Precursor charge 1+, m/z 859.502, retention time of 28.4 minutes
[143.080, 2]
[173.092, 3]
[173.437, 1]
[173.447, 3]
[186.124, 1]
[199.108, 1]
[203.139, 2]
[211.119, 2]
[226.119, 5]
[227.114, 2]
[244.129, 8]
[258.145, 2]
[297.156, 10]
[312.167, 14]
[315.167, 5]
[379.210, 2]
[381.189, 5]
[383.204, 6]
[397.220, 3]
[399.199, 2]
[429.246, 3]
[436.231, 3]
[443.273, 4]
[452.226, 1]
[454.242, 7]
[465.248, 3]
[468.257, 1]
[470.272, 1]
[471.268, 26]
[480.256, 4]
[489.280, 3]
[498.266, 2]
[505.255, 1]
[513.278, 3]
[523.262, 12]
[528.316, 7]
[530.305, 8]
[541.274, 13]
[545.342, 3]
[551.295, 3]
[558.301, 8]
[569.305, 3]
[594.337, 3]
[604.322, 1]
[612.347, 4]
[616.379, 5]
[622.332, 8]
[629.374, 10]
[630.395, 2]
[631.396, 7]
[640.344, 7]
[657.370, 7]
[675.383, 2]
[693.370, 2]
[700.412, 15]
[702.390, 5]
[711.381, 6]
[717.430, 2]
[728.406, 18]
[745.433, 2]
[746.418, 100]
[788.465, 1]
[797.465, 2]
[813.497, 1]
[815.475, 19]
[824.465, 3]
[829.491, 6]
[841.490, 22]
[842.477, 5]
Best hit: AATARSVAL
Chance of being right: 99%
Modifications: none; Theoretical neutral mass: 858.4923 Da; Explained intensity: 43%; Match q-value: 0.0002; From protein: Hyaluronan synthase 1 (HAS1, Q92839); Residues: 91-99; Organism: Homo sapiens; Precursor neutral mass: 858.495 Da
Interpreted peaks:
143.080 b2
203.139 y2
244.129 b3
258.145 internal SVA
297.156 b4-H2O
315.167 b4
443.273 a5
454.242 b5-NH3
471.268 b5
528.316 y5-NH3
530.305 a6
541.274 b6-NH3
545.342 y5
558.301 b6
616.379 y6
629.374 a7
640.344 b7-NH3
657.370 b7
700.412 a8
711.381 b8-NH3
717.430 y7
728.406 b8
788.465 y8
841.490 prec-H2O
842.477 prec-NH3

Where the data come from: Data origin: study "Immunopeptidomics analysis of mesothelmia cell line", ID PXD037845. The sample material stems from Homo sapiens. Note that the peptides were measured with no protease digestion. MS instrument: Orbitrap Fusion.